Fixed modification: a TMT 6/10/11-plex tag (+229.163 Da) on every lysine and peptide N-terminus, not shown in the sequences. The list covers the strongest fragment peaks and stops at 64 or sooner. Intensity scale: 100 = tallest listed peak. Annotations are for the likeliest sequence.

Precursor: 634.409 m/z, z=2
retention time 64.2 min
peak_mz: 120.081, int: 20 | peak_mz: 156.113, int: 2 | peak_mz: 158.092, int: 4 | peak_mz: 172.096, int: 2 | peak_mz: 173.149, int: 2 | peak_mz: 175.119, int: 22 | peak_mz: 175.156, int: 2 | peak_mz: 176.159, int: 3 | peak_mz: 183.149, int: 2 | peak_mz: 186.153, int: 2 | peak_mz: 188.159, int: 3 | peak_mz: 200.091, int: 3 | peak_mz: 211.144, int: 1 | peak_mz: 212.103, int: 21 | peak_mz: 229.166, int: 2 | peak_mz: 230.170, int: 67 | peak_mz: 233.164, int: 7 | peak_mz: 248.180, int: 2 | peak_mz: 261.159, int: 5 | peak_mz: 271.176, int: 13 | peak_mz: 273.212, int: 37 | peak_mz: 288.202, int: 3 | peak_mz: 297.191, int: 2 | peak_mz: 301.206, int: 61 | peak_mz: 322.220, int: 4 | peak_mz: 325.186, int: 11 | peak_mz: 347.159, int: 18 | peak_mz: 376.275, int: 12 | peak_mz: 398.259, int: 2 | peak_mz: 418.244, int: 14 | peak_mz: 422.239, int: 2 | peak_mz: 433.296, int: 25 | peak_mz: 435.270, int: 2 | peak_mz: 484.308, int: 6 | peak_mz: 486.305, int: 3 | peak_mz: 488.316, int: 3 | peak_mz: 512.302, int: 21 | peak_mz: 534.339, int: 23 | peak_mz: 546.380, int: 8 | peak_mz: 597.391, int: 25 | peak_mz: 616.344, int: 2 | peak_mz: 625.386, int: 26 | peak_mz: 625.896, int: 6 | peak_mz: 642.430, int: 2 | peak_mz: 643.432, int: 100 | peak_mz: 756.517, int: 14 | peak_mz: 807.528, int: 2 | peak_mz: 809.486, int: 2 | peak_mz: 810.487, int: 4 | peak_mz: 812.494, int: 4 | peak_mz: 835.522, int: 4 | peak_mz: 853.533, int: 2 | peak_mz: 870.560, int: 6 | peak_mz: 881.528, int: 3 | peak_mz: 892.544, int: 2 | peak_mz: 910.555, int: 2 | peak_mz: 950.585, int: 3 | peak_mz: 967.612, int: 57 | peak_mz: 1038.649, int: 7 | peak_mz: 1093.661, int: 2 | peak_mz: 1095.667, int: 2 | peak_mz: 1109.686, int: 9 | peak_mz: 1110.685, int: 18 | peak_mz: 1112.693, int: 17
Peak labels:
  183.149 LP-28 internal
  211.144 LP internal
  212.103 PN internal
  230.170 intact tag
  273.212 a1
  301.206 b1
  322.220 y4^2
  325.186 PNL internal
  376.275 y1
  398.259 b2
  422.239 PNLP internal
  433.296 y2
  484.308 y7^2
  512.302 b3
  546.380 y3
  597.391 a4
  625.386 b4
  625.896 prec-17^2
  643.432 y4
  756.517 y5
  807.528 a6
  835.522 b6
  853.533 y6-17
  870.560 y6
  892.544 b7
  950.585 y7-17
  967.612 y7
Peptide call: APNLPLGK
How sure: 99%
Close rivals: none close
Modifications: only the fixed ones | Theoretical neutral mass: 1266.8066 Da | Explained intensity: 69% | Protein: Eukaryotic translation initiation factor 3 subunit M (eIF3m, Q7JVI3) | Protein's organism: Drosophila melanogaster | Neutral mass: 1266.803 Da | Order not fixed by the main ion series: none

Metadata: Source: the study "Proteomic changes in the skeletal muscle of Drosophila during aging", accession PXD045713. The sample material stems from Drosophila melanogaster. For digestion, trypsin was used. The instrument in this experiment was Orbitrap Fusion; ions were fragmented by HCD.